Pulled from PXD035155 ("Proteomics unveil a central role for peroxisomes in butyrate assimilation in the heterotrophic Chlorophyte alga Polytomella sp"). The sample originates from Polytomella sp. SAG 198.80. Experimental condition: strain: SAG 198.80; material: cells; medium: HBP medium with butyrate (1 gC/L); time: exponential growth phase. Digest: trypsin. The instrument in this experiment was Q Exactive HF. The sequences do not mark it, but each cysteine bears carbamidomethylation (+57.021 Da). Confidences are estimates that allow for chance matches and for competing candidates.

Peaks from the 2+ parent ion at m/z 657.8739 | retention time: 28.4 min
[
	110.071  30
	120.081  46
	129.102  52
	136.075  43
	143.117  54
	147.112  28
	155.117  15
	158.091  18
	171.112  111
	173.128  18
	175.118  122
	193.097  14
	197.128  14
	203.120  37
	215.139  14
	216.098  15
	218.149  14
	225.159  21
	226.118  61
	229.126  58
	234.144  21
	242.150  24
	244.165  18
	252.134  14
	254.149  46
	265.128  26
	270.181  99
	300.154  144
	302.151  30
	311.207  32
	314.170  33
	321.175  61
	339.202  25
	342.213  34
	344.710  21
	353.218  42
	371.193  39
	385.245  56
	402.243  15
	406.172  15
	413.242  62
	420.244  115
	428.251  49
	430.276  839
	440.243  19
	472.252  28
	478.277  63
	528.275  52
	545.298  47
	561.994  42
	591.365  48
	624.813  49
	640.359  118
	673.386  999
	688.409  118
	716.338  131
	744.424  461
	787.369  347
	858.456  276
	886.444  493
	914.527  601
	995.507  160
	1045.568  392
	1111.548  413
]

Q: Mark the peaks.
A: 147.11 y1 +K, 234.14 y2 +S, 321.18 y3 +S, 420.24 y4 +V, 673.39 y7 +PGV, 744.42 y8 +A, 914.53 y10 +GL, 1045.57 y11 +M, 171.11 b2 +AV, 270.18 b3 +V, 129.10 y1-H2O, 143.12 a2, 226.12 internal APG, 242.15 internal GLA, 254.15 internal PGV, 302.15 internal MGL, 339.20 internal GLAP, 353.22 internal PGVV

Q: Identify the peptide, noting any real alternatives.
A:
1. AVVMGLAPGVVSSK 99%
Another precursor seems to contribute: MRAEIDAVPAGIA (2+, m/z 657.34): 428.25 y5, 716.34 b6, 787.37 b7, 886.44 b8, 1111.55 b11